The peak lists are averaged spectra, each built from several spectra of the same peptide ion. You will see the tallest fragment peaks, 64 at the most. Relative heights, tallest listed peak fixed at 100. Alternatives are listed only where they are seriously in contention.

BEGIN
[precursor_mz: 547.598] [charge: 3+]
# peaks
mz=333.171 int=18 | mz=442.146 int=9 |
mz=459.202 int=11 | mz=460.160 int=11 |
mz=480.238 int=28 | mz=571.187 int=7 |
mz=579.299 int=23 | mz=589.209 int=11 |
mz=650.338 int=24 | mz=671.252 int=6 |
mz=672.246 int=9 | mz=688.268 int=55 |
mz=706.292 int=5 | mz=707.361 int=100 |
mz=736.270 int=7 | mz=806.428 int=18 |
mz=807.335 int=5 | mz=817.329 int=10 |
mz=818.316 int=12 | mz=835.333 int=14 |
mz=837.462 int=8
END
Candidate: VEETNDFVGAVFEGK (0.99)
Molecular formula: C73H109N17O26; Backbone bonds with an ion: 8 of 14
Peak identities: 333.17 y_3; 459.20 b_4; 460.16 internal ETND; 480.24 y_4; 579.30 y_5; 650.34 y_6; 688.27 b_6; 707.36 y_7; 806.43 y_8; 807.34 a_7; 817.33 b_7-H2O; 835.33 b_7

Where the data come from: Species: Zea mays. MS2 fragmentation method: CID.